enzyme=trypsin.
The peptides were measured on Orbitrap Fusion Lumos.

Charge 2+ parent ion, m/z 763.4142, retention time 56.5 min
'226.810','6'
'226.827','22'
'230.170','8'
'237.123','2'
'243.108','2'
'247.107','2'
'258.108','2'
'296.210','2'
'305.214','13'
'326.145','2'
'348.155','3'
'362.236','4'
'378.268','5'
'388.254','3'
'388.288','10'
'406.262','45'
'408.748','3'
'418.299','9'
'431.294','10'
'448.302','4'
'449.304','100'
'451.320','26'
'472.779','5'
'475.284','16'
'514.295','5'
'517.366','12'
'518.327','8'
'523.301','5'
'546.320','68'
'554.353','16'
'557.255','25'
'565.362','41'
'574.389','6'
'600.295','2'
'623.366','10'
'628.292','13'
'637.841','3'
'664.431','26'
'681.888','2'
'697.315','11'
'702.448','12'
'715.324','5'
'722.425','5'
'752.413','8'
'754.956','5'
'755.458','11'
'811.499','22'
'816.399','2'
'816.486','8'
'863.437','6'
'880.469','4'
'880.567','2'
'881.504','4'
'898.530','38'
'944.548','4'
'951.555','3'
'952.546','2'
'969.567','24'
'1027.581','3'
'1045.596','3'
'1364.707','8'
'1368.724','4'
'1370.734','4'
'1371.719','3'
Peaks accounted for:
- y1 +K[+304.2071], 451.320
- y2 +N, 565.362
- y3 +V, 664.431
- y4 +F, 811.499
- y5 +S, 898.530
- y6 +A, 969.567
- b1 +[+304.2071]-T, 406.262
- b2 +C[+47.9847], 557.255
- b3 +A, 628.292
- b4 +S, 715.324
- y5-NH3, 881.504
- y6-H2O, 951.555
- y6-NH3, 952.546
- b4-H2O, 697.315
- a1, 378.268
- a3, 600.295
- cleaved tag, 305.214
Call: [+304.2071]-TC[+47.9847]ASFVNK[+304.2071]
Estimated probability: 0.90
Modifications: a TMTpro tag on the N-terminus, trioxidation on C2 and a TMTpro tag on K8
Precursor mass error: +2.3 ppm
Explained intensity: 41%
Bonds covered: 7 of 7
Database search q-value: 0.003
Protein match: Lipoprotein (Bd3070, Q6MIS8)
Protein positions: 60-67
Protein's organism: Bdellovibrio bacteriovorus
Neutral mass: 1524.814 Da
Order not fixed by the main ion series: none